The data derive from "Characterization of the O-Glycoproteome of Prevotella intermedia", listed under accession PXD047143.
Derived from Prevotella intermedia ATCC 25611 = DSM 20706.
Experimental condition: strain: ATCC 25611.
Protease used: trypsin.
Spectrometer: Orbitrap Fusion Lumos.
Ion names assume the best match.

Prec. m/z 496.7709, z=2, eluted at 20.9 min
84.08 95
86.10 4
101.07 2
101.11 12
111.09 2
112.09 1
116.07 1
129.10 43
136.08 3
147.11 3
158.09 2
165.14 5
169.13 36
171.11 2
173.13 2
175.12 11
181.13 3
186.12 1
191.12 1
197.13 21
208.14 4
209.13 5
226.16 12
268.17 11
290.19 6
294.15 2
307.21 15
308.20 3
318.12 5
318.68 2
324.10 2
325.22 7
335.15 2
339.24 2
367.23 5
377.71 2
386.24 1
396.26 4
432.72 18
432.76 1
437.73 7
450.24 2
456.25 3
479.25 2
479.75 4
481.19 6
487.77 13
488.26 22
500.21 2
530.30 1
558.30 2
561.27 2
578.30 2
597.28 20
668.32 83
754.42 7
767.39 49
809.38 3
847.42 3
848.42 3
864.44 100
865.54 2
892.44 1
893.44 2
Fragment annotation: 84.08 (Imm-K-NH3) | 101.11 (a1) | 112.09 (Imm-R-NH3) | 136.08 (Imm-Y) | 158.09 (y1-NH3) | 169.13 (internal PV-CO) | 171.11 (internal VA) | 175.12 (y1) | 197.13 (internal PV) | 208.14 (b2-H2O) | 209.13 (b2-NH3) | 226.16 (b2) | 268.17 (internal PVA) | 307.21 (b3-H2O) | 308.20 (b3-NH3) | 318.12 (y2-NH3) | 324.10 (internal YC(+57.02)) | 325.22 (b3) | 335.15 (y2) | 367.23 (internal PVAV) | 396.26 (b4) | 432.72 (y7(2+)) | 481.19 (y3-NH3) | 487.77 (precursor-H2O(2+)) | 488.26 (precursor-NH3(2+)) | 530.30 (internal PVAVY) | 597.28 (y4) | 668.32 (y5) | 767.39 (y6) | 847.42 (y7-NH3) | 848.42 (y7-NH3 iso1) | 864.44 (y7)
Hits:
- KPVAVYC(+57.02)R, 99%
Calculated mass: 991.5273 Da | Matched intensity: 82% | Backbone bonds with an ion: 6 of 7 | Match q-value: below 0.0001 | Observed mass: 991.527 Da